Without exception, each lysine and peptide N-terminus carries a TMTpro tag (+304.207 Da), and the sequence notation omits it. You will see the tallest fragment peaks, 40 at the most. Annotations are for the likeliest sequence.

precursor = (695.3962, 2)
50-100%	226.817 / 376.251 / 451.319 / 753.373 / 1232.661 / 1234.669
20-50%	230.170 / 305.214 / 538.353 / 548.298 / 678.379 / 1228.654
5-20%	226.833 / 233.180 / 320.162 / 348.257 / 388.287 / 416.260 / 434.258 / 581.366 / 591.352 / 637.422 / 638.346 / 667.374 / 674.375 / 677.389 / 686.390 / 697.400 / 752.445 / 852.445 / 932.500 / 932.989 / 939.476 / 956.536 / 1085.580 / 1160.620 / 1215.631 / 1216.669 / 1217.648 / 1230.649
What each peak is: 451.32 y1 +K, 538.35 y2 +S, 637.42 y3 +V, 752.45 y4 +D, 956.54 y6 +GF, 434.26 b1 +E, 638.35 b3 +GF, 753.37 b4 +D, 852.45 b5 +V, 939.48 b6 +S, 686.39 prec-H2O^2+, 305.21 whole tag
ID: EGFDVSK
Assignment confidence: 0.98
Also possible: none
Modifications: only the fixed ones
Formula: C50[13C]14H102N10[15N]4O19
Mass error: -1.3 ppm
Matched intensity: 31%

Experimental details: The proteins had been digested by trypsin. What were the spectra measured on? Orbitrap Fusion Lumos.